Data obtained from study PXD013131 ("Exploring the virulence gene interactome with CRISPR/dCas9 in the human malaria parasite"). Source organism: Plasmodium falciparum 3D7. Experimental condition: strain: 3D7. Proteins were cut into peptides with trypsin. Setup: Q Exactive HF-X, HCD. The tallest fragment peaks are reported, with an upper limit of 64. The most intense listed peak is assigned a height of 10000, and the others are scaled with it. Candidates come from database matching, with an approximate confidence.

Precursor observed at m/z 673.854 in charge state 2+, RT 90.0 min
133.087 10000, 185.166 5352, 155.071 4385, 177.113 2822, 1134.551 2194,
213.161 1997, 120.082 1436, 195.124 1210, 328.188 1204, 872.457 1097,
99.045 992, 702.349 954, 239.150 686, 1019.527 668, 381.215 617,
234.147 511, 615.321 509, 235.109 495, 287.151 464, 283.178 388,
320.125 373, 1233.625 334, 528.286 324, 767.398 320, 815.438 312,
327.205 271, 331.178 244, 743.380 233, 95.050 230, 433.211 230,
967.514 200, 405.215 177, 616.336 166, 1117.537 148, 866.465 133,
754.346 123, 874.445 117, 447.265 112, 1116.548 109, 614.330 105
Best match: IVDFGLSSFFSK
Confidence: 0.99
Not ruled out: none close
Modified residues: none | Theoretical neutral mass: 1345.6918 Da | Source protein: Calcium-dependent protein kinase 1 (CDPK1, P62344) | Protein's organism: Plasmodium falciparum | Observed mass: 1345.693 Da
Ion assignments:
120.082	immonium F
185.166	a2
213.161	b2
234.147	y2
235.109	SF internal
320.125	DFG internal
328.188	b3
381.215	y3
405.215	FGLS internal
433.211	DFGL internal
528.286	y4
615.321	y5
702.349	y6
815.438	y7
872.457	y8
1019.527	y9
1116.548	y10-H2O
1117.537	y10-NH3
1134.551	y10
1233.625	y11